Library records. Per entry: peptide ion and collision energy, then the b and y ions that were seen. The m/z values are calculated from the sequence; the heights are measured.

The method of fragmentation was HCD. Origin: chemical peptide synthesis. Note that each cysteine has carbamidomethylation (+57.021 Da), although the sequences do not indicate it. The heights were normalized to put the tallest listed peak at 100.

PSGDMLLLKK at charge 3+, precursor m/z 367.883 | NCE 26
147.113	17	y1
185.092	7	b2
194.650	3	y3(2+)
242.114	4	b3
251.192	14	y4(2+)
275.208	44	y2
307.734	3	y5(2+)
357.140	100	b4
388.292	61	y3
430.767	3	y7(2+)
459.278	12	y8(2+)
488.181	72	b5
501.376	93	y4
502.794	32	y9(2+)
601.265	30	b6
614.460	25	y5
714.349	3	b7
745.500	8	y6
860.527	5	y7
917.549	3	y8

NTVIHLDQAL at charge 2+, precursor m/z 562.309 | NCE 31
132.102	100	y1
203.139	57	y2
216.098	63	b2
315.166	22	b3
331.198	4	y3
397.214	10	b7(2+)
461.243	17	b8(2+)
496.762	11	b9(2+)
559.309	7	y5
565.309	20	b5
678.393	33	b6
696.367	23	y6
793.420	42	b7
809.452	30	y7
908.520	41	y8
921.479	67	b8
992.516	45	b9
1009.568	7	y9

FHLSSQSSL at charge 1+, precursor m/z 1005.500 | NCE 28
285.135	78	b2
398.219	100	b3
434.225	5	y4
485.251	32	b4
572.283	17	b5
608.289	6	y6
700.341	47	b6
721.373	24	y7
787.373	32	b7
858.432	21	y8
874.405	18	b8

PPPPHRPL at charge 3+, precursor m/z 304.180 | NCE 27
195.113	16	b2
229.155	8	y2
261.661	15	y4(2+)
292.166	3	b3
310.187	51	y5(2+)
358.714	100	y6(2+)
385.256	17	y3
389.218	2	b4
407.240	23	y7(2+)
522.315	28	y4
619.367	98	y5
716.420	43	y6

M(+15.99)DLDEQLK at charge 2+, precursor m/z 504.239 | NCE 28
147.113	35	y1
260.197	19	y2
263.070	47	b2
373.208	5	y6(2+)
376.154	25	b3
388.255	12	y3
491.181	8	b4
517.298	29	y4
620.223	2	b5
632.325	100	y5
745.409	65	y6
748.282	4	b6
860.436	40	y7

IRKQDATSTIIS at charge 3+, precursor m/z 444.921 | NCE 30
106.050	100	y1
219.134	41	y2
270.192	11	b2
321.190	5	b5(2+)
407.233	20	b7(2+)
450.749	18	b8(2+)
501.272	68	b9(2+)
532.285	13	y10(2+)
557.814	31	b10(2+)
614.356	5	b11(2+)
641.373	15	b5
712.410	13	b6
813.458	18	b7
900.490	6	b8
1001.537	29	b9
1114.621	16	b10

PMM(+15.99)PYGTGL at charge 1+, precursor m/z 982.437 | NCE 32
189.123	5	y2
229.101	40	b2
290.171	2	y3
347.193	6	y4
376.136	80	b3
473.189	5	b4
510.256	7	y5
607.309	100	y6
636.252	9	b5
693.273	5	b6
754.344	7	y7
794.321	2	b7

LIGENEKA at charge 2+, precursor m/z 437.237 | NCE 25
218.150	4	y2
227.175	17	b2
380.695	3	y7(2+)
461.235	3	y4
590.278	2	y5
647.299	100	y6
760.384	16	y7

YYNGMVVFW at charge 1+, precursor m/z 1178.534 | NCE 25
352.166	38	y2
498.198	27	b4
550.302	18	y4
629.239	46	b5
728.307	100	b6
827.376	88	b7
974.444	48	b8